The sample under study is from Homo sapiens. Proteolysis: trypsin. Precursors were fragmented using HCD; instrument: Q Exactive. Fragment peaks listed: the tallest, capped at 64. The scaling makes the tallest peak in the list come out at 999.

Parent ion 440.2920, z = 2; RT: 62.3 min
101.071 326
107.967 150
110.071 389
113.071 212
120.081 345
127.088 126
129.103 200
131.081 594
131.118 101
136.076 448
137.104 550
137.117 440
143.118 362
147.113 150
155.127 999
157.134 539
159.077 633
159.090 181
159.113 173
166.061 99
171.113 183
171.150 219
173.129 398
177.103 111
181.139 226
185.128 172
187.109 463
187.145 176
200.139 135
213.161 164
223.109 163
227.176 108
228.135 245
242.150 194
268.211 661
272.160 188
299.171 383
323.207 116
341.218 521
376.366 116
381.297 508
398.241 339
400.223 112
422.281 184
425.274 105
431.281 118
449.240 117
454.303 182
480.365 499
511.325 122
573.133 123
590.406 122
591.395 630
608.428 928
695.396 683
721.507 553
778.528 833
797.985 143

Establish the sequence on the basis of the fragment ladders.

The precursor has m/z 440.2920 and charge 2+, which gives a neutral mass of 878.569 Da.

y series | from C-terminus | start H2O + H+ (19.018):
y1 155.127: +136.109 = K(+8.01)
y2 268.211: +113.084 = L/I
y3 381.297: +113.086 = L/I
y4 480.365: +99.068 = V
y5 608.428: +128.063 = Q
y6 721.507: +113.079 = L/I
y7 778.528: +57.021 = G
Subtract the last y ion from the whole peptide (MH+): 101.05 = T

b ions in order from the N-terminus, measured from a proton (1.007):
b2 159.077: +158.070 = a gap (could be A + S, or G + T, in either order)
b3 272.160: +113.083 = L/I
b4 400.223: +128.063 = Q

TGIQVLLK(+8) matches; calculated mass 878.568 Da. These steps cannot tell L from I.

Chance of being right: 99%
Peak annotations: 155.13: y1 +K(+8); 268.21: y2 +L; 381.30: y3 +L; 480.37: y4 +V; 608.43: y5 +Q; 721.51: y6 +I; 778.53: y7 +G; 159.08: b2 +TG; 272.16: b3 +I; 400.22: b4 +Q; 137.12: y1-H2O; 591.40: y5-NH3; 131.08: a2; 299.17: internal GIQ; 341.22: internal IQV; 398.24: internal GIQV; 454.30: internal IQVL; 101.07: Imm-Q